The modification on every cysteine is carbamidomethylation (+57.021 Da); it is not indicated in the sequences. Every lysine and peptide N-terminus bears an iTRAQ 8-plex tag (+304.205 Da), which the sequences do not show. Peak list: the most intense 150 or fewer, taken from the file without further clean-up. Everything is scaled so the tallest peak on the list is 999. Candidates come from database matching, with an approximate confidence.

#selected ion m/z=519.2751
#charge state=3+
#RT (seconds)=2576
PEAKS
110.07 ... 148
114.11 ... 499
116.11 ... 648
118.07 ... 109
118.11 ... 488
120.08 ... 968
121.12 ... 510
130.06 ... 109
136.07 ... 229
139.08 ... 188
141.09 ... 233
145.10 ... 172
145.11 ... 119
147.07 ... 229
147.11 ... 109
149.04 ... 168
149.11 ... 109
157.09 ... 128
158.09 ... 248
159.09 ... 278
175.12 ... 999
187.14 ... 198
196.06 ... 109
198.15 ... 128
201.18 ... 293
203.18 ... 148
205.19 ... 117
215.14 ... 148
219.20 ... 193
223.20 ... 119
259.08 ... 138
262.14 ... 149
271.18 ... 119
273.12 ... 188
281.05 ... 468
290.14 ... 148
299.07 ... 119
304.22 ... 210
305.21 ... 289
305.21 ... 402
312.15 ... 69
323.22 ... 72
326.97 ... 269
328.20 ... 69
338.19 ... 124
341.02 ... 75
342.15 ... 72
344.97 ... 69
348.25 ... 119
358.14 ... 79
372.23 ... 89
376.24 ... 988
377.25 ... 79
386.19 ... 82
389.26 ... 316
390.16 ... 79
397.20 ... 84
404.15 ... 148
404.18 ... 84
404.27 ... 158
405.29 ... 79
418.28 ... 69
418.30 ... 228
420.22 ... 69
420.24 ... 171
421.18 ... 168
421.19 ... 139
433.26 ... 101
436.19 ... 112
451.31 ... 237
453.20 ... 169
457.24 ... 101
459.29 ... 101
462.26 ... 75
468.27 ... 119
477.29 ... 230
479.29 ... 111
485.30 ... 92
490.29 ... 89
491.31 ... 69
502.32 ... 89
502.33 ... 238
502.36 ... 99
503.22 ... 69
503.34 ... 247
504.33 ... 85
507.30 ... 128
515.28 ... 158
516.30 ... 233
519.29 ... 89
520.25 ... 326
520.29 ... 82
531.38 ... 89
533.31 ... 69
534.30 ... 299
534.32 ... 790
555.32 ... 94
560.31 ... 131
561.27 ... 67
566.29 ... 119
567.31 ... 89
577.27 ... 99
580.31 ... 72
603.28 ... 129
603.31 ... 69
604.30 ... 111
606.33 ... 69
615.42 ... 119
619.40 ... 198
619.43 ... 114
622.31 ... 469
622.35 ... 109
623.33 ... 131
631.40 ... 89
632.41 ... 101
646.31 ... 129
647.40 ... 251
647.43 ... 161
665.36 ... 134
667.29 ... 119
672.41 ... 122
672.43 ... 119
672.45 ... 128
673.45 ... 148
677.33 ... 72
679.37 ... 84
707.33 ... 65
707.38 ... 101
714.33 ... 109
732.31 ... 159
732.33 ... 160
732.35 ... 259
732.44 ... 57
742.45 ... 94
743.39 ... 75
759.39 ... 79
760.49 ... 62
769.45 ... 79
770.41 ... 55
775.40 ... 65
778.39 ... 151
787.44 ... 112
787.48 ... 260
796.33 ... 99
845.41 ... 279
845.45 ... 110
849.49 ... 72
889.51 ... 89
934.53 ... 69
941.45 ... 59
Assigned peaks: 114.11 (reporter ion), 116.11 (reporter ion), 118.11 (reporter ion), 121.12 (reporter ion), 158.09 (y1-NH3), 175.12 (y1), 273.12 (y2-NH3), 290.14 (y2), 305.21 (intact tag), 348.25 (a1), 376.24 (b1), 377.25 (b1 isotope), 390.16 (int(IEM[+15.9949])), 404.15 (y3-NH3), 421.18 (y3), 459.29 (b2-H2O), 477.29 (b2), 503.22 (y4-NH3), 516.30 (b3-H2O), 534.32 (b3), 603.28 (y5-CH4SO), 647.40 (b4), 667.29 (y5), 732.33 (y6-CH4SO), 760.49 (b5), 796.33 (y6), 845.41 (y7-CH4SO), 889.51 (b6)
Best hit: ATGIIEM[+15.9949]VMDR, 0.90; else ATGIIEMVM[+15.9949]DR, 0.05
These differ only in where the modification sits.
PTMs: oxidation on M7 | Formula: C58[13C]7H114N17[15N]O21S2 | Precursor mass error: -1.1 ppm | Matched intensity: 32% | Source protein: Myomesin 2 (MYOM2, A0ABI7VVK2) | Position in protein: 1110-1120 | Species: Felis catus | Precursor neutral mass: 1554.803 Da | Order not shown by the fragments: M7-V8

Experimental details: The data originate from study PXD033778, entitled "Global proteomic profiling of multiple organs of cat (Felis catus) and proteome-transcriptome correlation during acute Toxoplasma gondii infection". The sample is from Felis catus. Sample details: time: 7 days post-infection. Digestion enzyme: trypsin. MS used: TripleTOF 5600.